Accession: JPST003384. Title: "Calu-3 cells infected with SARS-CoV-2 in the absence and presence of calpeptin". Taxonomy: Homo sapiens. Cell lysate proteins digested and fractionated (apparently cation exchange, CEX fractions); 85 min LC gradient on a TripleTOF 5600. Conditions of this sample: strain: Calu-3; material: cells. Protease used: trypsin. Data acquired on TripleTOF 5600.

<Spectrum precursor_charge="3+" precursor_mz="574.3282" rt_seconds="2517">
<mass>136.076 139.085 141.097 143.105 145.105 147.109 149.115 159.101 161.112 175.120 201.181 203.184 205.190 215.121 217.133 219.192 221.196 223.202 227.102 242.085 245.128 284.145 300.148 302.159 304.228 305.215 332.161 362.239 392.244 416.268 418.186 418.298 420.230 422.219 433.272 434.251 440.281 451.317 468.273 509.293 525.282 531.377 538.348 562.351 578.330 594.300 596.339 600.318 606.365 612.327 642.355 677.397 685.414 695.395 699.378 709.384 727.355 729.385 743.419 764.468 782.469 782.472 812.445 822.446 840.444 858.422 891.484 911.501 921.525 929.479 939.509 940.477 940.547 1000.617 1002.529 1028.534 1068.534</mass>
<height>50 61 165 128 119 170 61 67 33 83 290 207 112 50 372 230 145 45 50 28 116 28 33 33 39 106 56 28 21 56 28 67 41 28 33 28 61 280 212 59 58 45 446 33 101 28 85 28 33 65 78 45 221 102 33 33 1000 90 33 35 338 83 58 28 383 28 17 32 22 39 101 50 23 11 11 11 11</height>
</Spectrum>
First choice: [+304.2054]-YGSDIVPFSK[+304.2054] [almost certain]
Molecular formula: C66[13C]14H125N17[15N]2O22; Precursor error: -1.7 ppm; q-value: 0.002; Species: Homo sapiens; Order taken from the database: G2-S3
Peak annotations:
- imm. Y, 136.076
- PFS internal, 332.161
- a1, 440.281
- y1, 451.317
- b1, 468.273
- y2, 538.348
- b3, 612.327
- y3, 685.414
- b4, 727.355
- y4-H2O, 764.468
- y4, 782.472
- a5, 812.445
- b5, 840.444
- b6, 939.509